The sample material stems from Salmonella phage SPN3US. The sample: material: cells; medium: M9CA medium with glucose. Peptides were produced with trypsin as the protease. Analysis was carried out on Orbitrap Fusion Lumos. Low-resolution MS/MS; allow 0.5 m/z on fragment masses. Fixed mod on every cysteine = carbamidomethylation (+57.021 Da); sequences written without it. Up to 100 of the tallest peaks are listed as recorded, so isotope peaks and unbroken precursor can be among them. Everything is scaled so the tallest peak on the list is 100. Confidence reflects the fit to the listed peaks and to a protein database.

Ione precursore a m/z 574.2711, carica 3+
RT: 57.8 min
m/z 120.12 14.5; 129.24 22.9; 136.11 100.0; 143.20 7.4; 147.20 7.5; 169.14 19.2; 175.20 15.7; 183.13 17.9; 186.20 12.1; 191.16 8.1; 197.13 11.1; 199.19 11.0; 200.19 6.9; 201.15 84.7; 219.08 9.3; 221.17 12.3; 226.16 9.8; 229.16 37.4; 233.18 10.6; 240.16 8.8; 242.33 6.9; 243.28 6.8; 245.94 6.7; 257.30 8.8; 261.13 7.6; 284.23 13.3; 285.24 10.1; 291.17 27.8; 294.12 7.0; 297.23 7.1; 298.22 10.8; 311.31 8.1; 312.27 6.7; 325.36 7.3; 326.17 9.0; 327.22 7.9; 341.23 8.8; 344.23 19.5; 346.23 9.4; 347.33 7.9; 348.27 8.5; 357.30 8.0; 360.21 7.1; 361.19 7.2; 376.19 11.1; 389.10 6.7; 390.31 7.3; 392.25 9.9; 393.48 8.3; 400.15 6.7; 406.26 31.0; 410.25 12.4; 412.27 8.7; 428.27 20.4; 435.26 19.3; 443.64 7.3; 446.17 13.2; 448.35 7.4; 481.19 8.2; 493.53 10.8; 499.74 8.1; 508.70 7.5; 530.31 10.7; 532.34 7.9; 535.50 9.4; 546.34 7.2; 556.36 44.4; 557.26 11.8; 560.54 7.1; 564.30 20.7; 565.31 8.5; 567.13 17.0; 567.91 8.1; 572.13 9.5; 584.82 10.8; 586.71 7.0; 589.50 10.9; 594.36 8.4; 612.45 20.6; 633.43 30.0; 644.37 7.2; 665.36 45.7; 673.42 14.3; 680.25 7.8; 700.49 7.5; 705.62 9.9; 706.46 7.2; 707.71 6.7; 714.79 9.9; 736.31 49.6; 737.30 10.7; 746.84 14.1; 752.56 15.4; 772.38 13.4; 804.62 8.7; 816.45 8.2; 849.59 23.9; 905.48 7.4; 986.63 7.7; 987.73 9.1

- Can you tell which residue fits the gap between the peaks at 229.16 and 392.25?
  A gap of 163.09 fits tyrosine (Y), residue mass 163.06.

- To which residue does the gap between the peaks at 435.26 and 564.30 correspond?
  The residue mass of glutamate (E) is 129.04, which matches the gap of 129.04.

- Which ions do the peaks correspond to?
  136.11 imm Y | 175.20 y1 | 201.15 a2 | 229.16 b2 | 392.25 b3 | 435.26 y3 | 493.53 b8^2 or y8^2 | 546.34 y4-H2O | 564.30 y4 | 565.31 y4 M+1 | 665.36 y11^2 | 736.31 y6 | 737.30 y6 M+1 | 746.84 y12^2 | 986.63 y8

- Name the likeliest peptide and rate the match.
  DLYPVM[Oxidation]HIGDEPYR
Chance of being right: 99%

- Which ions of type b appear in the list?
  b2 and b3.

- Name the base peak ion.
  It is imm Y at m/z 136.11: the immonium ion of tyrosine.

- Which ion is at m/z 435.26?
  The signal at m/z 435.26 corresponds to y3, namely the last 3 residues (PYR), charge 1+.

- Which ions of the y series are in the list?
  y1, y3, y4, y6, y8, y11 and y12.